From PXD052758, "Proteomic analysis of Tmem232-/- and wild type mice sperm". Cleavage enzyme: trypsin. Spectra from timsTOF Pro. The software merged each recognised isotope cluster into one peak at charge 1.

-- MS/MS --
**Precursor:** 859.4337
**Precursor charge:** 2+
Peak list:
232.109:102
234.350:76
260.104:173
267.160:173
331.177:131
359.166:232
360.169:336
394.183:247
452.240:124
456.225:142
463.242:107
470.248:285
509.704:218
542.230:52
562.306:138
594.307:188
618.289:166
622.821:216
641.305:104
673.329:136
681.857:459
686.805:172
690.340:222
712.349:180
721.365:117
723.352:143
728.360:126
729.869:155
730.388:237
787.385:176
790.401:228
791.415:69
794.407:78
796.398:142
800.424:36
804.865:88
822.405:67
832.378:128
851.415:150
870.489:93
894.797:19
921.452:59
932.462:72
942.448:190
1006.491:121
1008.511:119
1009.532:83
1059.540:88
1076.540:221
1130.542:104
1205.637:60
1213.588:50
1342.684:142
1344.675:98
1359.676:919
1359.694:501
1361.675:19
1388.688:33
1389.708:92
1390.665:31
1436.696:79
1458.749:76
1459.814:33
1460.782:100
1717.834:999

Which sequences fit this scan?
  C[Carbamidomethyl]VVPGQAHAQVTWHK	high

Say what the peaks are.
232.109 = a2 | 260.104 = b2 | 331.177 = a3 | 394.183 = int(GQAH) | 452.240 = y3-H2O | 456.225 = b4 | 470.248 = y3 | 594.307 = y10-H2O^2 | 622.821 = y11-H2O^2 | 641.305 = b6 | 712.349 = b7 | 721.365 = y13-NH3^2 | 832.378 = b8-NH3 | 1059.540 = y9-H2O | 1130.542 = b11-NH3 | 1205.637 = y10 | 1342.684 = y12-NH3 | 1359.694 = y12 | 1458.749 = y13

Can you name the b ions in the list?
b2, b4, b6 and b7.

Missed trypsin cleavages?
Count: 0.